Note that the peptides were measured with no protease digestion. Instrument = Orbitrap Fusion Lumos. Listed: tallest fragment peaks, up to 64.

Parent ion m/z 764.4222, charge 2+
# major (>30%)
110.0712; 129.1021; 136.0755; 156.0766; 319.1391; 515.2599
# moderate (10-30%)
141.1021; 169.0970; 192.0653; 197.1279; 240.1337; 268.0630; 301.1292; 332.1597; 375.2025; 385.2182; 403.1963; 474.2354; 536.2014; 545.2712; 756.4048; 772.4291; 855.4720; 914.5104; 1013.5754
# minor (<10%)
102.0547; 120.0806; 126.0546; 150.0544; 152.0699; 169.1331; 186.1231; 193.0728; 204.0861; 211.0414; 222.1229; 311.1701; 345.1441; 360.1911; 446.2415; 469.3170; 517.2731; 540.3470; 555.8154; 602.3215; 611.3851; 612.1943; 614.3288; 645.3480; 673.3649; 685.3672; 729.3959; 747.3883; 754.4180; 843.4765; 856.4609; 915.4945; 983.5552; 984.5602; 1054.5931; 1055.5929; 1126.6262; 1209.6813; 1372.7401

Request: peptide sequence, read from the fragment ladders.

Given a precursor m/z of 764.4222 and a charge of 2+, the neutral mass equals 1526.830 Da.

y series, C-terminal residue first, counted from water plus a proton (19.018):
y1 156.0766: +137.0588 = H
y2 319.1391: +163.0625 = Y
y4 515.2599: +196.1208 = a gap consistent with P + V
y5 614.3288: +99.0689 = V
y6 685.3672: +71.0384 = A
y7 756.4048: +71.0376 = A
y8 855.4720: +99.0672 = V
y9 983.5552: +128.0832 = K
y10 1054.5931: +71.0379 = A
Difference between MH+ and the last y ion: 473.24 = a gap, left open

b-ion ladder, read starting at the N-terminus, from a single proton (1.007):
b2 169.0970: +168.0897 = a gap consistent with A + P
b3 240.1337: +71.0367 = A
b4 403.1963: +163.0626 = Y
b5 474.2354: +71.0391 = A
b6 545.2712: +71.0358 = A
b7 673.3649: +128.0937 = K
b8 772.4291: +99.0642 = V
b9 843.4765: +71.0474 = A
b10 914.5104: +71.0339 = A
b11 1013.5754: +99.0650 = V
b13 1209.6813: +196.1059 = a gap consistent with P + V
b14 1372.7401: +163.0588 = Y
Step from the last b ion to MH+ less water: 137.09 = H

These singly charged ions give only part of the sequence: <168.0897>AYAAKVAAV<196.1059>YH.

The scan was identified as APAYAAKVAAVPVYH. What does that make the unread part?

AP weighs 168.090, for the gap of 168.0897.
PV weighs 196.121, for the gap of 196.1059.
The peptide's calculated mass is 1526.825 Da.

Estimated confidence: 0.99
Interpreted peaks: 156.0766 y1 | 319.1391 y2 | 515.2599 y4 | 614.3288 y5 | 685.3672 y6 | 756.4048 y7 | 855.4720 y8 | 983.5552 y9 | 1054.5931 y10 | 169.0970 b2 | 240.1337 b3 | 403.1963 b4 | 474.2354 b5 | 545.2712 b6 | 673.3649 b7 | 772.4291 b8 | 843.4765 b9 | 914.5104 b10 | 1013.5754 b11 | 555.8154 b12^2 | 1209.6813 b13 | 1372.7401 b14 | 301.1292 y2-18 | 222.1229 b3-18 | 754.4180 b8-18 | 141.1021 a2 | 375.2025 a4 | 446.2415 a5 | 517.2731 a6 | 169.1331 int(VP-28) | 197.1279 int(VP) | 332.1597 int(PAY) | 360.1911 int(PVY) | 110.0712 imm H | 136.0755 imm Y | 984.5602 y9 iso1 | 1055.5929 y10 iso1